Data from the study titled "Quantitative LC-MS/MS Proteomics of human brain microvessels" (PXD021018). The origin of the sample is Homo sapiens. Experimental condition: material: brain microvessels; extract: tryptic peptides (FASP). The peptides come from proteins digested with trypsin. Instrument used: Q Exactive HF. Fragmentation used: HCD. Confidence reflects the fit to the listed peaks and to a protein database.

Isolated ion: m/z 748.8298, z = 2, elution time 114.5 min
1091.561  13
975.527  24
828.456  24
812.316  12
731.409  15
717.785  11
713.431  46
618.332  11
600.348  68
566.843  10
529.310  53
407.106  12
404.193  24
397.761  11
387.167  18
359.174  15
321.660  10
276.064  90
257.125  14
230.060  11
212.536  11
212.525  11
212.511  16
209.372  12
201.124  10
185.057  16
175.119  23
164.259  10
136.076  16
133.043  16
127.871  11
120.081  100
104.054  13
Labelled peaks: 104.054 imm(M); 120.081 imm(F); 133.043 a1; 175.119 y1; 201.124 internal SI; 276.064 b2; 407.106 b3; 529.310 y5; 600.348 y6; 713.431 y7; 828.456 y8; 975.527 y9
Best match: C[Carbamidomethyl]DMDFDIAGPSIR [secure]
Modified residues: carbamidomethylation on C1
Calculated monoisotopic mass: 1495.6436 Da
Error: +1.0 ppm
Share of listed intensity explained: 63%
Cleavages seen: 8 of 12
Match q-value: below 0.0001
Source protein: Non-selective voltage-gated ion channel VDAC1 (VDAC1, P21796)
Position in protein: 127-139
Measured neutral mass: 1495.645 Da
Specificity: one end was not made by the enzyme
Residues whose order the peaks leave open: C1-D2, G9-I12